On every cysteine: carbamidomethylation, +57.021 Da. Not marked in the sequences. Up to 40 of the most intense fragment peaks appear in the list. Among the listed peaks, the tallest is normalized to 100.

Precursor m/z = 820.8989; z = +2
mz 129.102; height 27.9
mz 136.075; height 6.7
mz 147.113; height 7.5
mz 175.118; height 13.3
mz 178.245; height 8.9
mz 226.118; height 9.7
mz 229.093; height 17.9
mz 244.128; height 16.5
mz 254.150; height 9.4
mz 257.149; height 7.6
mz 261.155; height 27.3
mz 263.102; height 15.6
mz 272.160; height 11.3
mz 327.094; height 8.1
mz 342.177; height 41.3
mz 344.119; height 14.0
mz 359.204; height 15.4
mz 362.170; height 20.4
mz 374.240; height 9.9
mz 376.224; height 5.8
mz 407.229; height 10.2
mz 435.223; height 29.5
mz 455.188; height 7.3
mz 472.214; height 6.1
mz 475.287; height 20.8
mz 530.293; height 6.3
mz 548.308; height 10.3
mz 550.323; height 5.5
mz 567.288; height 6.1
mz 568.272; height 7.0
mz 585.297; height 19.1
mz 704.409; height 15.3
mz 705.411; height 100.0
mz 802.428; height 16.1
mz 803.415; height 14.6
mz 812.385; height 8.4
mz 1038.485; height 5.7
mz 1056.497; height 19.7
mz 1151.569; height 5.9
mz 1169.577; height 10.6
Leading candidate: NNDKISFEW[Dioxidation]TINK
Certainty: fairly high
Chemical formula: C72H109N19O25
Error: -0.6 ppm
Explained intensity: 40%
Bonds covered: 8 of 12
Neutral mass: 1639.783 Da
Fragment matches: y1 = 147.113, y2 = 261.155, y3 = 374.240, y4 = 475.287, y8 = 1056.497, y9 = 1169.577, b2 = 229.093, b3 = 344.119, b4 = 472.214, b5 = 585.297, y1-18 = 129.102, y2-17 = 244.128, y8-18 = 1038.485, y9-18 = 1151.569, b3-17 = 327.094, b4-17 = 455.188, b5-18 = 567.288, b5-17 = 568.272, precursor-17^2 = 812.385

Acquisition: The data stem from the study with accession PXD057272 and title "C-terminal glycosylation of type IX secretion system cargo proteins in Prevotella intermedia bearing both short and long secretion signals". The sample analysed here came from Prevotella intermedia ATCC 25611 = DSM 20706. The study characterises C-terminal glycosylation and signal cleavage of type IX secretion system cargo proteins in Prevotella intermedia, which carry short or long C-terminal signal domains. Membrane and outer membrane vesicle fractions were partially deglycosylated, separated by SDS-PAGE into gel segments and analysed by LC-MS/MS; culture fluid proteins below 10 kDa were analysed to locate cleavage sites. Recorded for this sample: strain: ATCC 25611; medium: brain-heart infusion and tryptic soy broth with hemin, vitamin K and cysteine; time: 24 h growth. Proteolytic enzyme: trypsin. Mass spectrometer used: Orbitrap Fusion Lumos.